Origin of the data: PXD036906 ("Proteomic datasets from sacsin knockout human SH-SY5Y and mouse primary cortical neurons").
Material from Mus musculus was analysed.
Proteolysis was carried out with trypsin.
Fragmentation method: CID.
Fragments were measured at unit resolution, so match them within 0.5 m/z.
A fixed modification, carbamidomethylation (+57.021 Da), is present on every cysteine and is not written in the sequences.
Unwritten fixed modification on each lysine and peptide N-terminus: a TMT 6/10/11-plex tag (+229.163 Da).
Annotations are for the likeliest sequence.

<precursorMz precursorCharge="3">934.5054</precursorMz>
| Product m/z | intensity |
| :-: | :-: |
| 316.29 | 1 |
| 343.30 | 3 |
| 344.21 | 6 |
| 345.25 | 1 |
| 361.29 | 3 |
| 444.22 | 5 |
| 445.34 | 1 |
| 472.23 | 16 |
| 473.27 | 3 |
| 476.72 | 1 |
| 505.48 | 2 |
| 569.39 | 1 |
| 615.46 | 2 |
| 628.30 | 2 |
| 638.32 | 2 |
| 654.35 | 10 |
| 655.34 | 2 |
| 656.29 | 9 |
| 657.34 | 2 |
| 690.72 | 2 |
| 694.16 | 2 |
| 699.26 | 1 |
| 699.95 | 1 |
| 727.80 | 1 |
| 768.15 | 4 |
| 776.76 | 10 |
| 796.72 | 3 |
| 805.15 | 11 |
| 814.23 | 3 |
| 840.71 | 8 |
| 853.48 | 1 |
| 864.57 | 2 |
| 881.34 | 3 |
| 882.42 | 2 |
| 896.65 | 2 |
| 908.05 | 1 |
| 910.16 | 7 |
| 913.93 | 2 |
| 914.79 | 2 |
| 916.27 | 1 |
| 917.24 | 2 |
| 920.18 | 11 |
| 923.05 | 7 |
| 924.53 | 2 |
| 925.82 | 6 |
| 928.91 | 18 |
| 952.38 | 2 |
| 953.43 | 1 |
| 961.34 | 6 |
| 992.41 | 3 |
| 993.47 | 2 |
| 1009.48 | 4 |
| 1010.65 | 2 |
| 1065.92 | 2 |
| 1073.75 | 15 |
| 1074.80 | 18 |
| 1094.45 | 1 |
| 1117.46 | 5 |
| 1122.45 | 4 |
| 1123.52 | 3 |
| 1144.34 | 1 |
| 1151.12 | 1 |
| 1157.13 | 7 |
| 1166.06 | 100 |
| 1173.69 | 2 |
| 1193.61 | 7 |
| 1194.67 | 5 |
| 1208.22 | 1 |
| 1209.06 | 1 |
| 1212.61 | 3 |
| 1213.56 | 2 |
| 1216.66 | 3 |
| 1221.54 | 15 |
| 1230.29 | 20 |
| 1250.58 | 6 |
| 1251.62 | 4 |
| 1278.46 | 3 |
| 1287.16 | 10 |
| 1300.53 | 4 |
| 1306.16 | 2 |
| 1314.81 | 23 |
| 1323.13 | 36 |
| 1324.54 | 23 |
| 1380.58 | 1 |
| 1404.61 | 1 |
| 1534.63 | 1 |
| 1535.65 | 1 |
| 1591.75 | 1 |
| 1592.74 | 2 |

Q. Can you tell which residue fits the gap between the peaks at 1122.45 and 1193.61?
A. Gap of 71.16 observed, consistent with residue mass 71.04 for alanine (A).

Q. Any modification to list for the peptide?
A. No reportable modification.

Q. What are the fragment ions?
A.
- 343.30: y3
- 654.35: y6
- 1300.53: y13
- 776.76: y16 2+
- 805.15: y17 2+
- 840.71: y18 2+
- 1073.75: y23 2+
- 1166.06: y25 2+
- 344.21: b1
- 472.23: b2
- 656.29: b4
- 881.34: b6
- 1122.45: b9
- 1193.61: b10
- 1250.58: b11
- 1074.80: b21 2+
- 1173.69: b23 2+
- 1230.29: b24 2+
- 1212.61: y12-NH3
- 444.22: a2
- 928.91: precursor-H2O 3+
- 473.27: b2 iso1
- 655.34: y6 iso1
- 657.34: b4 iso1
- 882.42: b6 iso1
- 1123.52: b9 iso1
- 1194.67: b10 iso1
- 1213.56: y12-NH3 iso1
- 1251.62: b11 iso1

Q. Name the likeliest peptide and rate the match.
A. NQPSPQAGLAGPGPAGYGAARPTIPAR (99%)

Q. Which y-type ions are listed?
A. y3, y6, y13, y16, y17, y18, y23 and y25.